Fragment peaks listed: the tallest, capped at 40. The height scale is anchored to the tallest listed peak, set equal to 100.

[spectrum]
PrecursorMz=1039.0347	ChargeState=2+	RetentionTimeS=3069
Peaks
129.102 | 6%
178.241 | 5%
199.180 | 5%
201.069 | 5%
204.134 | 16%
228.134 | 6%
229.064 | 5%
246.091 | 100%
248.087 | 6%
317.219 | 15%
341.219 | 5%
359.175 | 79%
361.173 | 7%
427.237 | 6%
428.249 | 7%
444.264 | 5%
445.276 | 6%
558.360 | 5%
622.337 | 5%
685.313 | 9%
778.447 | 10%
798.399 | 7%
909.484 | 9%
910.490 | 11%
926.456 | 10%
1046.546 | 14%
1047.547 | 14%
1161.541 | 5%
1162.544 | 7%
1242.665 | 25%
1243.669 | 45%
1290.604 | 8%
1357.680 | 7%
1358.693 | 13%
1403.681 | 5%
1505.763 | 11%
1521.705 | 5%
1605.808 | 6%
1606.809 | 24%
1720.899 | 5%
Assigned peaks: 204.13: y2+, 317.22: y3+, 445.28: y4+, 558.36: y5+, 778.45: y7+, 909.48: y8+, 1046.55: y9+, 1242.67: y11+, 1605.81: y14+, 246.09: b2+, 359.18: b3+, 129.10: y1-H2O+, 428.25: y4-NH3+, 229.06: b2-NH3+, 228.13: internal NL, 341.22: internal NLI, 685.31: internal PVHMGY, 1047.55: y9+ isotope
Candidate peptides:
1. MNLITFDPVHMGYIQLGK, 0.99
Chemical formula: C95H149N23O25S2; Monoisotopic mass: 2076.0536 Da; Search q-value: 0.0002; Neutral mass: 2076.055 Da; Order taken from the database: M1-N2, T5-D7, P8-V9, G12-Y13, G17-K18

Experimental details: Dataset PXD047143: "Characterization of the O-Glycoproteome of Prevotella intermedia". The material is from Prevotella intermedia ATCC 25611 = DSM 20706. Recorded for this sample: strain: ATCC 25611. The sample was digested using trypsin. Spectra were recorded on Orbitrap Fusion Lumos using HCD fragmentation.